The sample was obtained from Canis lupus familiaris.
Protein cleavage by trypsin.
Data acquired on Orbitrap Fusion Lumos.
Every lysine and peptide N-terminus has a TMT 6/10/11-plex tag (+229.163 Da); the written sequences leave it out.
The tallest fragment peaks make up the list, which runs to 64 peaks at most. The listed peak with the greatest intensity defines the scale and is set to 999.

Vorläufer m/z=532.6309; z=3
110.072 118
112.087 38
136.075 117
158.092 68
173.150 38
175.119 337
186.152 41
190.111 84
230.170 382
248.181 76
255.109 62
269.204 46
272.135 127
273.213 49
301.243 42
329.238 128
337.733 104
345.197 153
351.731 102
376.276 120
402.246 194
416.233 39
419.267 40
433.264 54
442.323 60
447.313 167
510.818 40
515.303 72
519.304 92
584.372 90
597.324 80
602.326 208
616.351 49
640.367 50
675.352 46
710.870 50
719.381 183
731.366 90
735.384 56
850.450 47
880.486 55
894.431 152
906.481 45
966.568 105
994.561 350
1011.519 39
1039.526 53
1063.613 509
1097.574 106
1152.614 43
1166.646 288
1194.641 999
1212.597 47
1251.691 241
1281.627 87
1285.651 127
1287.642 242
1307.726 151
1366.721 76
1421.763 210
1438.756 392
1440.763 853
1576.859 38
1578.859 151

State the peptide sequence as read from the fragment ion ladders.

The precursor's neutral mass is 1594.871 Da, given m/z 532.6309 and charge 3+.

y-ion series, C-terminus onward, starting at 19.018 (water plus a proton):
y1 175.119: +156.101 = R
y3 402.246: +227.127 = a gap that may be A + R, or L/I + N, or Q + V (this step gives no order)
y5 602.326: +200.080 = a gap that may be A + E, or C + P (this step gives no order)
y6 731.366: +129.040 = E
y7 894.431: +163.065 = Y
y8 1251.691: +357.260 = K(+229.16)
Gap from the last y ion to MH+: 344.19 = D with the terminal +229.16

b series, N-terminal end first, starting from the mass of a proton (1.007):
b1 345.197: +344.190 = D with the terminal +229.16
b ion 994.561: +649.364 = a stretch of undetermined residues
b ion 1194.641: +200.080 = a gap that may be A + E, or C + P (this step gives no order)
b ion 1307.726: +113.085 = L/I
b ion 1421.763: +114.037 = N
From the last b ion to the whole peptide (MH+, less water): 156.10 = R

These singly charged ions give only part of the sequence: DKYE[gap 200.080]LNR. Any L could be I.

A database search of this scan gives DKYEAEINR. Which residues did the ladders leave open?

- AE: calculated 200.080, observed 200.080
The peptide's calculated mass is 1594.872 Da.

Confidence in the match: secure
Ion assignments:
112.087,Imm-R-NH3
136.075,Imm-Y
158.092,y1-NH3
175.119,y1
230.170,tag ion
272.135,y2-NH3
345.197,b1
351.731,b2^2
402.246,y3
433.264,b3^2
602.326,y5
731.366,y6
894.431,y7
966.568,a4
994.561,b4
1166.646,a6
1194.641,b6
1251.691,y8
1307.726,b7
1421.763,b8